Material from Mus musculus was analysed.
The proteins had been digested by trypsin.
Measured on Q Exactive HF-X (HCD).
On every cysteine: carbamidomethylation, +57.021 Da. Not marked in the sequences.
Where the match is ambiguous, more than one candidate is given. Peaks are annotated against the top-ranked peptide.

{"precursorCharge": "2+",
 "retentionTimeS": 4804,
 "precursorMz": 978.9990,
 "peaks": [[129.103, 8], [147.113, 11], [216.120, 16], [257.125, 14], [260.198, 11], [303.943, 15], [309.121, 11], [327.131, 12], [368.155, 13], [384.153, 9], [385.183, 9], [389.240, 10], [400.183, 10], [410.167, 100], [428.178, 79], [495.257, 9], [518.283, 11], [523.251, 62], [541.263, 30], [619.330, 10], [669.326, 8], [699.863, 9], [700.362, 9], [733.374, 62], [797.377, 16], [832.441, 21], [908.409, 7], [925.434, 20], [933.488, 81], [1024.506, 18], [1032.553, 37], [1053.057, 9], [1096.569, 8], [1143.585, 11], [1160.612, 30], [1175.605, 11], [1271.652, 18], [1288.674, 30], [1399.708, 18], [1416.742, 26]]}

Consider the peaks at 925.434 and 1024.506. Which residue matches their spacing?
Gap 99.072: valine (V), residue mass 99.068.

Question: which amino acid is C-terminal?
K, lysine.

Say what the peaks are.
147.113 y1 +K; 260.198 y2 +L; 389.240 y3 +E; 518.283 y4 +E; 619.330 y5 +T; 733.374 y6 +N; 832.441 y7 +V; 933.488 y8 +T; 1032.553 y9 +V; 1160.612 y10 +Q; 1288.674 y11 +Q; 1416.742 y12 +Q; 327.131 b3 +[Gln->pyro-Glu]-QSQ; 428.178 b4 +T; 541.263 b5 +L; 669.326 b6 +Q; 797.377 b7 +Q; 925.434 b8 +Q; 1024.506 b9 +V; 129.103 y1-H2O; 1143.585 y10-NH3; 1271.652 y11-NH3; 1399.708 y12-NH3; 699.863 y12-H2O²⁺; 700.362 y12-NH3²⁺; 309.121 b3-H2O; 410.167 b4-H2O; 523.251 b5-H2O; 908.409 b8-NH3; 400.183 a4; 257.125 internal QQ; 385.183 internal QQQ

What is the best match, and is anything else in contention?
[Gln->pyro-Glu]-QSQTLQQQVTVNTEELK
How sure: secure

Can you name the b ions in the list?
b3, b4, b5, b6, b7, b8 and b9.

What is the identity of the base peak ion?
For m/z 410.167, the assignment is b4-H2O: the first 4 residues (QSQT), charge 1+ after loss of water.

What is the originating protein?
Keratin, type I cytoskeletal 20 (Krt20, Q9D312), residues 271 to 287.